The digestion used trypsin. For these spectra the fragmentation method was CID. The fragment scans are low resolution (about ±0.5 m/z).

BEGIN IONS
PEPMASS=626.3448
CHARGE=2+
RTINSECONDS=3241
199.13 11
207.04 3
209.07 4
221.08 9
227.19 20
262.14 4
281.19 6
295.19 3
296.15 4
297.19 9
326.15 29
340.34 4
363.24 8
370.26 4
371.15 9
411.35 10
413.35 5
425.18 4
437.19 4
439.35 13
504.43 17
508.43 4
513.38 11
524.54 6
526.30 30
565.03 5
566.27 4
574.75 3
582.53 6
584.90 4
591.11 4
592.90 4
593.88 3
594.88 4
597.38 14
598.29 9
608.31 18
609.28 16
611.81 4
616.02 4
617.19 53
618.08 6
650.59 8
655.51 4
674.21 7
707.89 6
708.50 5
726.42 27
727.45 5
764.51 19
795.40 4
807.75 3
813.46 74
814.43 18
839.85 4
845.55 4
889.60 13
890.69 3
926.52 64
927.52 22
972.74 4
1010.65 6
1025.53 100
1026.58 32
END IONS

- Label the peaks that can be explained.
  {"y2+": 262.14, "y3+": 363.24, "y5+": 597.38, "y7+": 813.46, "y8+": 926.52, "y9+": 1025.53, "y9++": 513.38, "b2+": 227.19, "b3+": 326.15, "b4+": 439.35, "b6+": 655.51, "b8+": 889.60, "y7-H2O+": 795.40, "y9-H2O++": 504.43, "b2-H2O+": 209.07, "b5-H2O+": 508.43, "a2+": 199.13, "a4+": 411.35, "y4+ or b5+": 526.30, "y6+ or b7+": 726.42, "p-H2O++": 617.19, "y7+ M+1": 814.43, "b8+ M+1": 890.69, "y8+ M+1": 927.52, "y9+ M+1": 1026.58}

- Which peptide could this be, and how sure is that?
  LLVLSEAYTDK
How sure: 99%
Alternatives: none